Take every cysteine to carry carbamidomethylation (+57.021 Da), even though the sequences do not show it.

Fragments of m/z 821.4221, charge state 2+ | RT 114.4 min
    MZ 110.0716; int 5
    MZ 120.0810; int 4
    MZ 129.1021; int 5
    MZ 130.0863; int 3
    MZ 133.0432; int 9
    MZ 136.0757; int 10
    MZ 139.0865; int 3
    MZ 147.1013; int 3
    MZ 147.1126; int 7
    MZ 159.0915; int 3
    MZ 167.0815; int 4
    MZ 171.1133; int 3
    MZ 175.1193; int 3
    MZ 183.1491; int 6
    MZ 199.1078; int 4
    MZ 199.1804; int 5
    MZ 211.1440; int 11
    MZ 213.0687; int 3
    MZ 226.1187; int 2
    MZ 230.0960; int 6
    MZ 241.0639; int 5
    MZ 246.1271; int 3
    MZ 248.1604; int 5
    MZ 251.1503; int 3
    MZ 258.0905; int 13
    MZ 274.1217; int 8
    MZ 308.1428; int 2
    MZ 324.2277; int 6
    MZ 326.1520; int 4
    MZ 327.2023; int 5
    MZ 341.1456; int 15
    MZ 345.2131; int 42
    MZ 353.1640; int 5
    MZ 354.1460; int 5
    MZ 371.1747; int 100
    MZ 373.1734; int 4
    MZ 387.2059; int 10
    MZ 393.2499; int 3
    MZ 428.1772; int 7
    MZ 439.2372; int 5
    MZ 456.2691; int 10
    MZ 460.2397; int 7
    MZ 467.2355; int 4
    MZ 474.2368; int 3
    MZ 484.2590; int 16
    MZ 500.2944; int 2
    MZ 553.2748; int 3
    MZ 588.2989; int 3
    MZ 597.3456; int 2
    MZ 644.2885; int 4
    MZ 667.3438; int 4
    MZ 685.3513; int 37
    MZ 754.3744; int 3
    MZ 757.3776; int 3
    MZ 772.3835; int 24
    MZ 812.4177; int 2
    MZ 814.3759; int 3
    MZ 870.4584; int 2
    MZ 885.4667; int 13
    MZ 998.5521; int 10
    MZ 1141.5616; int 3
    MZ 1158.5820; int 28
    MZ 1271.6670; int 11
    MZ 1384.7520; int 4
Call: CPLICLLSPGADPTK 0.99
Calculated mass: 1640.8266 Da | Error: +1.9 ppm | Explained intensity: 82% | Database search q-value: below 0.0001 | Precursor neutral mass: 1640.830 Da | Residues whose order the peaks leave open: C1-P2, G10-A11
Fragment matches: 129.1021 [y1-H2O+] | 130.0863 [y1-NH3+] | 133.0432 [a1+] | 147.1126 [y1+] | 171.1133 [PT-CO internal] | 183.1491 [PL-CO internal] | 199.1078 [PT internal] | 211.1440 [PL internal] | 226.1187 [PGA internal] | 230.0960 [a2+] | 246.1271 [IC-CO internal] | 248.1604 [y2+] | 258.0905 [b2+] | 274.1217 [IC internal] | 324.2277 [PLI internal] | 327.2023 [y3-H2O+] | 341.1456 [PGAD internal] | 345.2131 [y3+] | 353.1640 [b3-H2O+] | 371.1747 [b3+] | 387.2059 [LIC internal] | 460.2397 [y4+] | 474.2368 [CLLS internal] | 484.2590 [b4+] | 588.2989 [y6+] | 597.3456 [PLICL internal] | 644.2885 [b5+] | 667.3438 [y7-H2O+] | 685.3513 [y7+] | 754.3744 [y8-H2O+] | 757.3776 [b6+] | 772.3835 [y8+] | 812.4177 [precursor-H2O++] | 870.4584 [b7+] | 885.4667 [y9+] | 998.5521 [y10+] | 1141.5616 [y11-NH3+] | 1158.5820 [y11+] | 1271.6670 [y12+] | 1384.7520 [y13+]

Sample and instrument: In terms of species, the sample is from Chlamydomonas reinhardtii. Recorded for this sample: strain: 21gr (CC-1690, mt+); genotype: wild type; material: cilia. Peptides were produced with trypsin as the protease. Tandem mass spectra were obtained on Q Exactive HF by means of HCD fragmentation.